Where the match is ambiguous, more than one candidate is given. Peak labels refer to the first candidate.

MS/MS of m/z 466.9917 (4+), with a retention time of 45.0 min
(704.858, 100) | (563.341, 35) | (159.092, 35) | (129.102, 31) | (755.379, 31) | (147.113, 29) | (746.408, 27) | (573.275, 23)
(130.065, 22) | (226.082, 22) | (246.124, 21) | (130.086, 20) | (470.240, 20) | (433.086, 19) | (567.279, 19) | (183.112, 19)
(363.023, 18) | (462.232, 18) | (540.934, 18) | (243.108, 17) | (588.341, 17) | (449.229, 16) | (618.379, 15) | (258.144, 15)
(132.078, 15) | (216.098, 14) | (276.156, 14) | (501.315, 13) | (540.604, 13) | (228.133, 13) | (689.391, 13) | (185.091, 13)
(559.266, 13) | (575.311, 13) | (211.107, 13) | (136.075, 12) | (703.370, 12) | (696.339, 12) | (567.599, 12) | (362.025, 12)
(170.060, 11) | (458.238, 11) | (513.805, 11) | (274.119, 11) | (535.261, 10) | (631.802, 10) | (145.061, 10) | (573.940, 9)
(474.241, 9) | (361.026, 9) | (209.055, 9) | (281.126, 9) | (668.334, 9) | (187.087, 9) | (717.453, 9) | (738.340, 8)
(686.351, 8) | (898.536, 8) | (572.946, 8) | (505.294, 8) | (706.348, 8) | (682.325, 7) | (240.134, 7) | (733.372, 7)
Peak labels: {"y1 +K": 147.113, "y2 +E": 276.156, "y3 +W": 462.232, "y4 +L": 575.311, "y5 +Q": 703.370, "y10++": 704.858, "y10+++": 470.240, "y11++ +T": 755.379, "b2 +LN": 228.133, "y1-H2O": 129.102, "y1-NH3": 130.086, "y2-H2O": 258.144, "y5-NH3": 686.351, "y10-NH3++": 696.339, "b2-NH3": 211.107, "b9-NH3++": 573.275, "Imm-W": 159.092}
Possible identities:
1) LNQTPERWHQLWEK - 0.99
Modifications: none
Molecular formula: C85H125N25O23
Theoretical neutral mass: 1863.9380 Da
Mass error: -0.2 ppm
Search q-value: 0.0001
Taxon: Mus musculus
Residues whose order the peaks leave open: L1-N2, P5-H9

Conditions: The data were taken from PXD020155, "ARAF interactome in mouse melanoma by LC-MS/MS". Sampled organism(s): Mus musculus. Conditions of this sample: strain: NRAS-mutated mouse melanoma cells; material: cultured melanoma cells; medium: HAM F-12 with 10% fetal bovine serum; extract: anti-ARAF immunoprecipitation, on-bead tryptic digest. The peptides come from proteins digested with trypsin. MS2 spectra: HCD, acquired on Q Exactive HF-X.